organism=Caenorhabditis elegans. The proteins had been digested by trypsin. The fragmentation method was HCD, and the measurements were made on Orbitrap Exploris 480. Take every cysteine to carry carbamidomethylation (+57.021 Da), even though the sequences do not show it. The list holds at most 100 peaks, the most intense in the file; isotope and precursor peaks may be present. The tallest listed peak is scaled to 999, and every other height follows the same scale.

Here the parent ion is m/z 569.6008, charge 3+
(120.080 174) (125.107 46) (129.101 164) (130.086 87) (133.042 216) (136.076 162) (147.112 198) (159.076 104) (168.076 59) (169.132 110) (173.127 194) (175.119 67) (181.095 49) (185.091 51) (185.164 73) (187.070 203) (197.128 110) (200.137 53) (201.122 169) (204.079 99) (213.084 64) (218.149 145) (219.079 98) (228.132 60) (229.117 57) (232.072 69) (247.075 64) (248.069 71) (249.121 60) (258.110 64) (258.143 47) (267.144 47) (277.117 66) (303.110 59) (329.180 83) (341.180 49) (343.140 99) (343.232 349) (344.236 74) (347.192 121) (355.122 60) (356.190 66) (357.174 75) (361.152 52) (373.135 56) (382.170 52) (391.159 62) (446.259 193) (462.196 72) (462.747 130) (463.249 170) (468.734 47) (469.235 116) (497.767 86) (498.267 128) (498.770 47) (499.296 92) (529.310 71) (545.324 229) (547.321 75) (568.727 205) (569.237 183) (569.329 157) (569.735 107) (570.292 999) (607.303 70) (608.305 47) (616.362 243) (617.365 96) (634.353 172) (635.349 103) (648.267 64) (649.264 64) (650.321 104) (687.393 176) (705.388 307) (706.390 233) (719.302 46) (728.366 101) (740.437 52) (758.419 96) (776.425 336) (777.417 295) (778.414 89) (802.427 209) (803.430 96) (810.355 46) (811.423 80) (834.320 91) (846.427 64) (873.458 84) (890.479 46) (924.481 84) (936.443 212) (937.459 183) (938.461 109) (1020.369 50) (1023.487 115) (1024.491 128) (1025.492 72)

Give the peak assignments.
y1 (147.112); y2 (218.149); y3 (347.192); y4 (446.259); y5 (545.324); y6 (616.362); y7 (687.393); y8 (802.427); y9 (873.458); b2 (277.117); b3 (391.159); b4 (462.196); b6 (648.267); b7 (719.302); b8 (834.320); y1-H2O (129.101); y1-NH3 (130.086); y2-H2O (200.137); y2-NH3 (201.122); y3-H2O (329.180); a2 (249.121); internal AGE (258.110); internal DAAV (357.174); internal GEAD (373.135); imm. F (120.080); y6 iso1 (617.365); y8 iso1 (803.430)

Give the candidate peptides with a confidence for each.
FENAGEADADAAVVEAK [confident, 99%]

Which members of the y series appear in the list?
y1, y2, y3, y4, y5, y6, y7, y8 and y9.

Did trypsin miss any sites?
No missed cleavages.